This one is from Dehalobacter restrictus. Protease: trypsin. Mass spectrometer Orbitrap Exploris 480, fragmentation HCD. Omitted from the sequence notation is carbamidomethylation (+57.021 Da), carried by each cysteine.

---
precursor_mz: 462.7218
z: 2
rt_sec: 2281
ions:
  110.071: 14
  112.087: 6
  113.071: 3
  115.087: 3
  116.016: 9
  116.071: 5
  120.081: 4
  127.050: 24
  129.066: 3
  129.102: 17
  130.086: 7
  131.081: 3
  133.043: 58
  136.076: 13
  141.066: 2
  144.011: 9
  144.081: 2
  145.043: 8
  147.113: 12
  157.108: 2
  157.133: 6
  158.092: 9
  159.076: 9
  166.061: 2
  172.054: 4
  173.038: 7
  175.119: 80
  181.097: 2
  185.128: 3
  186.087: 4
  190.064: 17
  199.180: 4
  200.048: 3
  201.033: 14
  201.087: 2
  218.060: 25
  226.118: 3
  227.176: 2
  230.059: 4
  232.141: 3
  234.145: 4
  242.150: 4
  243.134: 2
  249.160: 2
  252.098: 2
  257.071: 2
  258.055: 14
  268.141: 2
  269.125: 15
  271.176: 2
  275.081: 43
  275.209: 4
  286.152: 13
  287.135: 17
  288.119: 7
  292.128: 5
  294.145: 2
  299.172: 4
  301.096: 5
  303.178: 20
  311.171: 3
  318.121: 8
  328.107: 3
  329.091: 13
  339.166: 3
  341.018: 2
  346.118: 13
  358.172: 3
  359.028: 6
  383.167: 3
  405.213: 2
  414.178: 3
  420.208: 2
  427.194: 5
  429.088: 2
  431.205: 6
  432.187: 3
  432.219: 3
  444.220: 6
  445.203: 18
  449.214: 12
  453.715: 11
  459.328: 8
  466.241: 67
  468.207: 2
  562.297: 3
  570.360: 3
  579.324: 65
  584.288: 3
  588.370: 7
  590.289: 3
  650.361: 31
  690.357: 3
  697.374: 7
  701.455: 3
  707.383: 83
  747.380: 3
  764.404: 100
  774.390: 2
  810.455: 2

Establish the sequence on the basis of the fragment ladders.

Precursor m/z 462.7218, charge 2+, neutral mass 923.429 Da.

y series read C-terminus first; origin at water plus a proton (19.018):
y1 175.119: +156.101 = R
y2 303.178: +128.059 = Q
y3 466.241: +163.063 = Y
y4 579.324: +113.083 = L/I
y5 650.361: +71.037 = A
y6 707.383: +57.022 = G
y7 764.404: +57.021 = G
Step from the last y ion to MH+: 160.03 = C(+57.02)

Here is the b series, read from the N-terminus and starting from a proton (1.007):
b2 218.060: +217.053 = a gap that could be C(+57.02) + G
b3 275.081: +57.021 = G
b4 346.118: +71.037 = A

The peptide comes out as CGGALYQR, calculated mass 923.428 Da. The steps do not tell L from I, so the letters chosen there are not shown by the ladders.

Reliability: secure, 99%
Assignments: 175.119 (y1), 303.178 (y2), 466.241 (y3), 579.324 (y4), 650.361 (y5), 707.383 (y6), 764.404 (y7), 218.060 (b2), 275.081 (b3), 346.118 (b4), 157.108 (y1-H2O), 158.092 (y1-NH3), 286.152 (y2-NH3), 449.214 (y3-NH3), 562.297 (y4-NH3), 690.357 (y6-NH3), 747.380 (y7-NH3), 200.048 (b2-H2O), 257.071 (b3-H2O), 328.107 (b4-H2O), 133.043 (a1), 190.064 (a2), 318.121 (a4), 453.715 (precursor-H2O(2+)), 129.066 (internal-GA), 157.133 (internal-AL-CO), 185.128 (internal-AL), 186.087 (internal-GGA), 242.150 (internal-GAL), 292.128 (internal-YQ), 299.172 (internal-GGAL), 405.213 (internal-LYQ), 112.087 (Imm-R-NH3), 136.076 (Imm-Y)